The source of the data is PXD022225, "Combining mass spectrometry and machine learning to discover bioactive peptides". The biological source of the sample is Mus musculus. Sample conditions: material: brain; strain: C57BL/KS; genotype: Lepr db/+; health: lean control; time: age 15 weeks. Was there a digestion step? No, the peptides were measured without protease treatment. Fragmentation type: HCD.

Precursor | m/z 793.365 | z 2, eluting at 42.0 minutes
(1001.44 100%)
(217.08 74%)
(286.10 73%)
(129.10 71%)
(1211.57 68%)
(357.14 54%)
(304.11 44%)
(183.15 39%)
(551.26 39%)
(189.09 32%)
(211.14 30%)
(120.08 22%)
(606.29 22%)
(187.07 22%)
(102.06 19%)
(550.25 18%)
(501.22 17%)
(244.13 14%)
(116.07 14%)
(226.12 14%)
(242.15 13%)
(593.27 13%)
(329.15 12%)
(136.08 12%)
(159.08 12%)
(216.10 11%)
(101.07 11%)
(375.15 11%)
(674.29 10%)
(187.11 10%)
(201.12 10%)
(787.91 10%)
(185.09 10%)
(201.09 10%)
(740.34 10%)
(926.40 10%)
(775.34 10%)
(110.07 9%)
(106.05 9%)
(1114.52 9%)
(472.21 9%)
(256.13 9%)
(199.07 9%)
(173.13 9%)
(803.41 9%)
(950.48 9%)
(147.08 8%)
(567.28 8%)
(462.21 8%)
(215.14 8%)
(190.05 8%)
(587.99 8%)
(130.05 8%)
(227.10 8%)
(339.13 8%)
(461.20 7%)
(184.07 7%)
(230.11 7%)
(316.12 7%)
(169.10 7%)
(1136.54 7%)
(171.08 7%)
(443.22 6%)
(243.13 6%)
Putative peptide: SESAPLPETHQFGEG
Probability: 99%
Monoisotopic mass: 1584.7056 Da | Matched intensity: 64% | Bonds covered: 7 of 14 | Source protein: Neurosecretory protein VGF (Vgf, Q0VGU4) | Location: 239-253 | Neutral mass: 1584.715 Da
Fragment annotation:
(1001.44 100%) y9
(217.08 74%) b2
(286.10 73%) b3-18
(129.10 71%) none
(1211.57 68%) y11
(357.14 54%) b4-18
(304.11 44%) b3
(183.15 39%) internal-PL-28
(551.26 39%) none
(189.09 32%) a2
(211.14 30%) internal-PL
(120.08 22%) immonium F
(606.29 22%) y11^2
(187.07 22%) y2-18
(102.06 19%) immonium E
(550.25 18%) none
(501.22 17%) y9^2
(244.13 14%) none
(116.07 14%) none
(226.12 14%) none
(242.15 13%) none
(593.27 13%) internal-PETHQ
(329.15 12%) none
(136.08 12%) none
(159.08 12%) internal-SA
(216.10 11%) none
(101.07 11%) immonium Q
(375.15 11%) b4
(674.29 10%) y6
(187.11 10%) none
(201.12 10%) none
(787.91 10%) none
(185.09 10%) none
(201.09 10%) none
(740.34 10%) internal-PETHQF
(926.40 10%) none
(775.34 10%) y7
(110.07 9%) immonium H
(106.05 9%) none
(1114.52 9%) y10
(472.21 9%) b5
(256.13 9%) internal-SAP
(199.07 9%) b2-18
(173.13 9%) none
(803.41 9%) none
(950.48 9%) none
(147.08 8%) none
(567.28 8%) b6-18
(462.21 8%) none
(215.14 8%) none
(190.05 8%) none
(587.99 8%) none
(130.05 8%) none
(227.10 8%) internal-PE
(339.13 8%) none
(461.20 7%) none
(184.07 7%) none
(230.11 7%) none
(316.12 7%) none
(169.10 7%) internal-AP
(1136.54 7%) none
(171.08 7%) none
(443.22 6%) none
(243.13 6%) none